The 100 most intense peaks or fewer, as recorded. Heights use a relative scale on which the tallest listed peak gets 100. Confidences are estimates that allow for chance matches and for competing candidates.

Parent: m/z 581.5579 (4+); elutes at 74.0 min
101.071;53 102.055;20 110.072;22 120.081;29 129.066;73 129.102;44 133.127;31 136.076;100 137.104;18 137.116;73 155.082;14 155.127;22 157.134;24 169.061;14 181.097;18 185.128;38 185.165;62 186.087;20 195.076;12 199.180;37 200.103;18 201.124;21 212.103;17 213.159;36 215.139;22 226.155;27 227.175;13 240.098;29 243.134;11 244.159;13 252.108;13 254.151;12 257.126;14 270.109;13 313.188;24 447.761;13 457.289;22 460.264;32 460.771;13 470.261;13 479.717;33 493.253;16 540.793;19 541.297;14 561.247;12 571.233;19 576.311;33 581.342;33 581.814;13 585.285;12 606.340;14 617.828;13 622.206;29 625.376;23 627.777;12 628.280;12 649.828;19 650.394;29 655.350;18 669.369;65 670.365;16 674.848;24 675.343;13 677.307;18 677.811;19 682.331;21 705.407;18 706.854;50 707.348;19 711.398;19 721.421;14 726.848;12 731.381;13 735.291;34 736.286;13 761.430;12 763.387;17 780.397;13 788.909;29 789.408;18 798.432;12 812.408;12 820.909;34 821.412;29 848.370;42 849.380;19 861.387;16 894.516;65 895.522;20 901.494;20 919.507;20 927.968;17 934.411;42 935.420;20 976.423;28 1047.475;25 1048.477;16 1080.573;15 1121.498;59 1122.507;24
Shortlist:
  VLAGQTLDINM(ox)AGEPKPDRPKG (confidence 0.99)
PTMs: oxidation on M11; Theoretical neutral mass: 2322.2002 Da; Share of listed intensity explained: 29%; Bond coverage: 11 of 21; Species: Homo sapiens; Measured neutral mass: 2322.202 Da
Labelled peaks: y6 (669.369) | y8 (894.516) | a2 (185.165) | imm Q (101.071) | y13^2+ (706.854) | b2 (213.159) | y15^2+ (820.909) | y11^2+ (576.311) | y15-CH4SO^2+ (788.909) | y15^2+ M+1 (821.412) | y13-CH4SO^2+ (674.848) | y4 (457.289) | y8 M+1 (895.522) | imm E (102.055) | y10^2+ (540.793) | y12^2+ (649.828) | y15-CH4SO^2+ M+1 (789.408) | y14^2+ (763.387) | y17^2+ (927.968) | y10 (1080.573) | int. AGQ (257.126) | y10^2+ M+1 (541.297) | y12-CH4SO^2+ (617.828) | y8^2+ (447.761) | b8 (798.432) | y15-NH3^2+ (812.408)

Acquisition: Origin (species): Homo sapiens. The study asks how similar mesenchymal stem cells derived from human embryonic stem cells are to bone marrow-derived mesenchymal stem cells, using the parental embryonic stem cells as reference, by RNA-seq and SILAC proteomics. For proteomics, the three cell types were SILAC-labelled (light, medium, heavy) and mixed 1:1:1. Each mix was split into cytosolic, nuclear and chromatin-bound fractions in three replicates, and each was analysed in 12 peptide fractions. Sample conditions: material: cultured cells; method: SILAC triplex (light, medium, heavy), Q Exactive HCD DDA; mixed cell types: embryonic stem cells, embryonic stem cell-derived MSC, bone marrow-derived MSC; extract: nuclear protein fraction; fraction: 6. Spectra were acquired by HCD fragmentation.